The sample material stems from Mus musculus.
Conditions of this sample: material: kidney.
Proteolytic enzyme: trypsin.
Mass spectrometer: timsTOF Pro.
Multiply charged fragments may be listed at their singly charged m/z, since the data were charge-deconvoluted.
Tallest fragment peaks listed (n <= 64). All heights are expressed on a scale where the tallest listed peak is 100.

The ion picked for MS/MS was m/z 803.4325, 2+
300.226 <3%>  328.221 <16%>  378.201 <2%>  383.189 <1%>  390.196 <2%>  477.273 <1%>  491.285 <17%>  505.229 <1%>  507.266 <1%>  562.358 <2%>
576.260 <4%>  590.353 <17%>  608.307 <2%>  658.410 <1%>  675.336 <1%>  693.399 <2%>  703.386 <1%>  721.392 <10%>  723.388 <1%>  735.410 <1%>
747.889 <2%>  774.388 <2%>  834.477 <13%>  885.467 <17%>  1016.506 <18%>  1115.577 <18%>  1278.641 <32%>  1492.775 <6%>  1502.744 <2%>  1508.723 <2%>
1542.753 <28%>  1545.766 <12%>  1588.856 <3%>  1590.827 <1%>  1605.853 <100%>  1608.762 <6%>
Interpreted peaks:
ion	m/z
y3 +QDK	390.20
y4 +D	505.23
y5 +A	576.26
y6 +V	675.34
y8 +LP	885.47
y9 +M	1016.51
y10 +V	1115.58
y11 +Y	1278.64
y12 +K[+86.0368]	1492.78
b2 +LK[+86.0368]	328.22
b3 +Y	491.29
b4 +V	590.35
b5 +M	721.39
b6 +L	834.48
b5-H2O	703.39
a2	300.23
a4	562.36
a5	693.40
precursor	1605.85
int. K[+86.0368]Y	378.20
int. PVAD	383.19
int. K[+86.0368]YV	477.27
int. YVML	507.27
int. K[+86.0368]YVM	608.31
Plausible peptides: {"LK[+86.0368]YVMLPVADQDK": "90%"}
Modified residues: hydroxyisobutyrylation on K2; Formula: C73H120N16O22S; Share of listed intensity explained: 82%; Bond coverage: 10 of 12; Source protein: Haptoglobin (Hp, Q61646); Position in protein: 237-249; Protein's organism: Mus musculus; Measured neutral mass: 1604.850 Da